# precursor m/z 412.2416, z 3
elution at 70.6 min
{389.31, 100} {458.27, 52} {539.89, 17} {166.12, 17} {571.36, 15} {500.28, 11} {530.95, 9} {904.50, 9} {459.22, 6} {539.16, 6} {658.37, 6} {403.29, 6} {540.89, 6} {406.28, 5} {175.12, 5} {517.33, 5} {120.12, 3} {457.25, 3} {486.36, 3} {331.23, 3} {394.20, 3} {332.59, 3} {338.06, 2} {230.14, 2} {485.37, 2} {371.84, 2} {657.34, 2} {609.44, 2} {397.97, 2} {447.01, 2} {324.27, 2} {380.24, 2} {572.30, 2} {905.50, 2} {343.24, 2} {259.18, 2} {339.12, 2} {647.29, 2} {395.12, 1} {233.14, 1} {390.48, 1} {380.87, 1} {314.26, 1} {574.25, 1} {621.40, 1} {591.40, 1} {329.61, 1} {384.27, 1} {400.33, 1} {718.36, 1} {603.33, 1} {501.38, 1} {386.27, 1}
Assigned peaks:
ion	m/z
imm. F	120.12
y2^2	166.12
y1	175.12
y2	331.23
y5^2	332.59
y6^2	389.31
y7^2	447.01
b2	458.27
b2 isotope	459.22
y4-NH3	500.28
y4-NH3 isotope	501.38
y4	517.33
b7^2	530.95
b3	571.36
b3 isotope	572.30
b6	904.50
b6 isotope	905.50
Peptide candidates:
- (+229.16)-LDLFGERR [0.99]
Molecular formula: C52[13C]4H92N15[15N]O15 | Theoretical neutral mass: 1233.7033 Da | Precursor mass error: -0.2 ppm | Share of listed intensity explained: 71% | Backbone bonds with an ion: 6 of 7 | Precursor neutral mass: 1233.703 Da | Order taken from the database: G5-E6

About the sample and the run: The material is from Homo sapiens. Recorded for this sample: fraction: 17. Proteins were proteolysed with trypsin. The measurements used Orbitrap Fusion Lumos as the mass spectrometer and CID for fragmentation. Fragment tolerance: 0.5 m/z.